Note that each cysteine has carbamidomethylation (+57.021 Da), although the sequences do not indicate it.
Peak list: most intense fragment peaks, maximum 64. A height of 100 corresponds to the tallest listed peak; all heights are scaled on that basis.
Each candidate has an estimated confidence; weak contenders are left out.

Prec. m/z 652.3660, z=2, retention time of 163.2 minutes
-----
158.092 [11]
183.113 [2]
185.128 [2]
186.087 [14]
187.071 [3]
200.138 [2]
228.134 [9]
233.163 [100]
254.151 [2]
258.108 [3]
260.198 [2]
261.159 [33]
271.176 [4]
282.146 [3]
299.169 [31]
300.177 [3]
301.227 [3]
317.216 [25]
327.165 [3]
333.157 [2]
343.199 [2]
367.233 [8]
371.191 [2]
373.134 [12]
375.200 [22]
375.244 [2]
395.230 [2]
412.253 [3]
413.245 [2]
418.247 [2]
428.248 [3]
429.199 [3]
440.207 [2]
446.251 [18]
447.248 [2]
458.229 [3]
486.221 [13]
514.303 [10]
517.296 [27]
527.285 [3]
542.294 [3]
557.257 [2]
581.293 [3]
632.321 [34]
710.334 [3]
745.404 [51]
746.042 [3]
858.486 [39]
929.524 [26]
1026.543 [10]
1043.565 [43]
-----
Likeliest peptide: FLNALIDAEGIK (prob. 99%)
Chemical formula: C60H98N14O18 | Monoisotopic mass: 1302.7184 Da | Precursor error: -0.7 ppm | Cleavages seen: 8 of 11 | Observed mass: 1302.717 Da | Residues whose order the peaks leave open: F1-L2, A8-E9, I11-K12
Interpreted peaks: 260.20 y2 | 317.22 y3 | 517.30 y5 | 632.32 y6 | 745.40 y7 | 858.49 y8 | 929.52 y9 | 1043.57 y10 | 261.16 b2 | 375.20 b3 | 428.25 y4-18 | 1026.54 y10-17 | 542.29 b5-17 | 233.16 a2 | 158.09 int(NA-28) | 185.13 int(AL) | 186.09 int(NA) | 187.07 int(DA) | 200.14 int(LN-28) | 228.13 int(LN) | 258.11 int(AEG) | 299.17 int(LNA) | 371.19 int(AEGI) | 373.13 int(DAEG) | 412.25 int(LNAL)

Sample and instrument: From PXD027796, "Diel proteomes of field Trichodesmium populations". Sample conditions: organism: Trichodesmium; material: colonies of mixed morphology; setting: open ocean surface, subtropical Atlantic; extract: SDS protein extract, tryptic digest. The protease here was trypsin. Spectrometer: Q Exactive HF.